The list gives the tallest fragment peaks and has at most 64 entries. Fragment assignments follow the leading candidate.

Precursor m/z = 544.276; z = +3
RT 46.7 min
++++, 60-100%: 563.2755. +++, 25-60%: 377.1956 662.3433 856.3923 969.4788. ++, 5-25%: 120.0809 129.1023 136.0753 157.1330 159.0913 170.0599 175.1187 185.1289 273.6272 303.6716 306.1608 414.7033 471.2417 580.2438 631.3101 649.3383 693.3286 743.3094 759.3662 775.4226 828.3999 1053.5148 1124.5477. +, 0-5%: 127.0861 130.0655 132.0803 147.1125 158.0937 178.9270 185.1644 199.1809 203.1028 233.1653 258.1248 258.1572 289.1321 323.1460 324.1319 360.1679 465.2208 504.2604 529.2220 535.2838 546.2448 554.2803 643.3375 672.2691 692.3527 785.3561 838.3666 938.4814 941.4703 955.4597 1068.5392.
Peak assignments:
m/z 136.0753: imm(Y)
m/z 157.1330: a2
m/z 158.0937: y1-NH3
m/z 159.0913: imm(W)
m/z 175.1187: y1
m/z 185.1289: b2
m/z 258.1248: int WA
m/z 273.6272: y4-NH3^2
m/z 289.1321: y2-NH3
m/z 306.1608: y2
m/z 323.1460: int GQH
m/z 324.1319: int HAD
m/z 360.1679: y3-NH3
m/z 377.1956: y3
m/z 546.2448: y4-NH3
m/z 563.2755: y4
m/z 631.3101: y10^2
m/z 662.3433: y5
m/z 693.3286: b7
m/z 759.3662: y13^2
m/z 775.4226: y6
m/z 828.3999: a8
m/z 856.3923: b8
m/z 938.4814: y7
m/z 969.4788: b9
m/z 1053.5148: y8
m/z 1068.5392: b10
m/z 1124.5477: y9
Suggested sequence: LAGQHADYLVWAMR - 99%
Calculated monoisotopic mass: 1629.8086 Da | Matched intensity: 76% | Bond coverage: 12 of 13 | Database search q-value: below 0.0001

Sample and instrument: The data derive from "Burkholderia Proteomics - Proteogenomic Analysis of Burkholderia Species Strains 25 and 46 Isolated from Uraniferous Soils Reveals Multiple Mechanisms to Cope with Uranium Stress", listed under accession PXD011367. Sample from Burkholderia sp. H5.7(2011). Sample conditions: strain: SRS-46; genome: SAMN08567954; material: cells; treatment: untreated (no uranium); dose: 0 µM uranium; time: 1 day; medium: 4 M medium with 0.04% yeast extract. Proteolysis was carried out with trypsin. Spectrometer: Q Exactive.